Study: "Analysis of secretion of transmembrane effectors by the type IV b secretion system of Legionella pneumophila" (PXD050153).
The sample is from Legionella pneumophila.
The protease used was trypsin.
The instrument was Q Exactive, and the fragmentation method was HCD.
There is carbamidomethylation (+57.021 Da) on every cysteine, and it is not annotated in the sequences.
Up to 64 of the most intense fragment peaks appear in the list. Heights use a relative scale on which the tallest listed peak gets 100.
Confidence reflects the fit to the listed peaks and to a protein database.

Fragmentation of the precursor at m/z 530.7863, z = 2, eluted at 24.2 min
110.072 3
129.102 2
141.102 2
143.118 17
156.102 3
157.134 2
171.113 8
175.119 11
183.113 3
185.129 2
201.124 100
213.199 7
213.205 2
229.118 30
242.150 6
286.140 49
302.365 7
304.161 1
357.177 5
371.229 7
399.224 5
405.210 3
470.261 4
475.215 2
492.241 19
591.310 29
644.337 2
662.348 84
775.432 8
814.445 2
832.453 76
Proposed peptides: {"DIGIAVSTER": "99%"}
Calculated monoisotopic mass: 1059.5560 Da; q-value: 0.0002; Neutral mass: 1059.558 Da; Stretches of unproven order: D1-I2
Peak annotations: {"y1": 175.119, "y2": 304.161, "y3": 405.210, "y4": 492.241, "y5": 591.310, "y6": 662.348, "y7": 775.432, "y8": 832.453, "b2": 229.118, "b3": 286.140, "b4": 399.224, "b5": 470.261, "y4-17": 475.215, "y6-18": 644.337, "y8-18": 814.445, "a2": 201.124, "a4": 371.229, "internal IG-28": 143.118, "internal IA-28": 157.134, "internal IG": 171.113, "internal IA": 185.129, "internal GIA": 242.150}